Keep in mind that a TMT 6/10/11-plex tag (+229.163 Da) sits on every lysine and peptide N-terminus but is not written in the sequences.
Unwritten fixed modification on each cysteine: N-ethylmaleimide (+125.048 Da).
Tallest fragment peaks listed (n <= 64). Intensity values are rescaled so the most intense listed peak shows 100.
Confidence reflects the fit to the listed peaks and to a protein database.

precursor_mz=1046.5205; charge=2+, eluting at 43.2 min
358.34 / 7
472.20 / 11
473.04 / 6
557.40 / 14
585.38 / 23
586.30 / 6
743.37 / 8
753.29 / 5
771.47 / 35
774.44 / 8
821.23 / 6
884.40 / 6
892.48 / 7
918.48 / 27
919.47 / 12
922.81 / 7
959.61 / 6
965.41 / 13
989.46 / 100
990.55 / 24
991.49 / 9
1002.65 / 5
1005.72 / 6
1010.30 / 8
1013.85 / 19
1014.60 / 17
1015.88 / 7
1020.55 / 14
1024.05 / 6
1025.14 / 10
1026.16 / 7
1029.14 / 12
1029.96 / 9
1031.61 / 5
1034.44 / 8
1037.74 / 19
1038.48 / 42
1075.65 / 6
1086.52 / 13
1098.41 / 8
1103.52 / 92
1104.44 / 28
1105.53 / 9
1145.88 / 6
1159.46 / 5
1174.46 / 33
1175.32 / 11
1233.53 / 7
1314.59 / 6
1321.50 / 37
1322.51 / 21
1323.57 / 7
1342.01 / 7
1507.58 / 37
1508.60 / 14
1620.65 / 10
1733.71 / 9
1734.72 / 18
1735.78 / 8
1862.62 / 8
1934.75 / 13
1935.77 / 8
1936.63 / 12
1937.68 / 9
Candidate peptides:
1. QNLWFANPGGSNSMPSR (99%)
Modifications: only the fixed ones | Elemental formula: C88[13C]4H139N26[15N]O27S | Theoretical neutral mass: 2091.0159 Da | Precursor error: +5.0 ppm | Backbone bonds with an ion: 8 of 16 | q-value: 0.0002 | Precursor neutral mass: 2091.026 Da | Residues the ladder does not order: A6-P8, S11-M14, P15-R17
Peak labels: 989.46 = b6 or y10, 1103.52 = b7 or y11, 1038.48 = precursor-NH3 2+, 1321.50 = y13, 1507.58 = y14, 771.47 = b4, 1174.46 = y12, 918.48 = b5, 585.38 = b3, 1322.51 = y13 M+1, 1037.74 = precursor-H2O 2+, 1734.72 = y16, 557.40 = a3, 1508.60 = y14 M+1, 1086.52 = b7-NH3, 919.47 = b5 M+1, 472.20 = b2, 1175.32 = y12 M+1, 1620.65 = y15, 1733.71 = b14, 743.37 = a4, 1735.78 = y16 M+1, 358.34 = b1, 892.48 = y9, 586.30 = b3 M+1, 1314.59 = b10, 1075.65 = a7, 753.29 = b4-H2O

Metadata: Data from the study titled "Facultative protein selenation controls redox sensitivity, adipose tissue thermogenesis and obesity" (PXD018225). The sample derives from Mus musculus. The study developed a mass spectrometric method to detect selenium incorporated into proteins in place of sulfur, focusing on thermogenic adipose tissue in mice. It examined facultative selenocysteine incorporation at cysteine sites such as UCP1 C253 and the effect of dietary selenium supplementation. Tissue homogenized with TCEP and iodoacetamide or NEM alkylation, LysC/trypsin digestion, C18 SPE; nanoLC C18 180 min gradient, data-dependent MS/MS on Orbitrap (Fusion/Velos), some experiments with TMT SPS-MS3 quantitation. The digest was prepared with trypsin. The fragmentation method was CID, and the measurements were made on LTQ Orbitrap Velos. Low-resolution MS/MS; allow 0.5 m/z on fragment masses.